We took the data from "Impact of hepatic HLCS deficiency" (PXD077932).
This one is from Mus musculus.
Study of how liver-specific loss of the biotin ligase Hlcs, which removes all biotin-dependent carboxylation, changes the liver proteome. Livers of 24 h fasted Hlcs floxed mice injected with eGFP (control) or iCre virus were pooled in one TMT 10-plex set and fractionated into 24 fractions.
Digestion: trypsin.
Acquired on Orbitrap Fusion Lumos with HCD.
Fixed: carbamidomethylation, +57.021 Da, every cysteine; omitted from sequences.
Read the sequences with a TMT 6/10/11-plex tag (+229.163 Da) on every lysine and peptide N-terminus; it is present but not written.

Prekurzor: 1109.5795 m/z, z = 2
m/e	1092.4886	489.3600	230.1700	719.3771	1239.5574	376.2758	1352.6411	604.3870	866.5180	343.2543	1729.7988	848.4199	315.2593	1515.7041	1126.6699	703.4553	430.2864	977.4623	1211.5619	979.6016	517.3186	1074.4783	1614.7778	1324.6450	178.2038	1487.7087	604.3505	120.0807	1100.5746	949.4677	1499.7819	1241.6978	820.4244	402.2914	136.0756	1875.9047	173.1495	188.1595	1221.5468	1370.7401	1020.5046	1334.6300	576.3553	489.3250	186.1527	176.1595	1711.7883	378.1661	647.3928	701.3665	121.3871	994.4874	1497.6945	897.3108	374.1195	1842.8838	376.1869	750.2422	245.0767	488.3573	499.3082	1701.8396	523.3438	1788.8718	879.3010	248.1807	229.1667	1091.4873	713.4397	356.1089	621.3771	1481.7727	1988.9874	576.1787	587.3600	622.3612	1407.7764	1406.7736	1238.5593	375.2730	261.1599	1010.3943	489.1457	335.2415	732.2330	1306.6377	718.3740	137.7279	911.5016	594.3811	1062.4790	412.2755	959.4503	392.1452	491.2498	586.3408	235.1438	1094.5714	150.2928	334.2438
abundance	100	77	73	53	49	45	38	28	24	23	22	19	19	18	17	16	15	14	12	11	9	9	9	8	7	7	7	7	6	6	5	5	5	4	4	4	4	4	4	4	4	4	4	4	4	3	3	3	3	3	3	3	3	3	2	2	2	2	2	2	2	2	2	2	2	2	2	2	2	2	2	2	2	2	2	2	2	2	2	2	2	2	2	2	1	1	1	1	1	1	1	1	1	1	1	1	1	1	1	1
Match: LSSSDEEDFLYVDIK
How sure: 0.99
Calculated mass: 2217.1458 Da | Precursor mass error: -0.6 ppm | Share of listed intensity explained: 91% | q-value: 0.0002 | Protein match: Murinoglobulin-1 (Mug1, P28665) | Taxon: Mus musculus | Residues the ladder does not order: none
What each peak is:
1092.4886 b8
489.3600 y2
230.1700 tag ion
719.3771 b5
1239.5574 b9
376.2758 y1
1352.6411 b10
604.3870 y3
866.5180 y5
343.2543 b1
1729.7988 b13
848.4199 b6
315.2593 a1
1515.7041 b11
1126.6699 y7
703.4553 y4
430.2864 b2
977.4623 b7
1211.5619 a9
979.6016 y6
517.3186 b3
1074.4783 b8-H2O
1614.7778 b12
1324.6450 a10
1487.7087 a11
604.3505 b4
120.0807 imm. F
1100.5746 p-H2O++
949.4677 a7
1499.7819 y10
1241.6978 y8
820.4244 a6
402.2914 a2
136.0756 imm. Y
1875.9047 y14
1221.5468 b9-H2O
1370.7401 y9
1334.6300 b10-H2O
576.3553 a4
489.3250 a3
1711.7883 b13-H2O
378.1661 int. YVD
701.3665 b5-H2O
1497.6945 b11-H2O
374.1195 int. DEE
1842.8838 b14
376.1869 int. DFL
245.0767 int. DE
499.3082 b3-H2O
1701.8396 y12
1788.8718 y13
356.1089 int. DEE-H2O
1481.7727 y10-H2O
587.3600 y3-NH3
261.1599 int. FL
489.1457 int. DEED
412.2755 b2-H2O
959.4503 b7-H2O
392.1452 int. EDF
491.2498 int. LYVD
586.3408 b4-H2O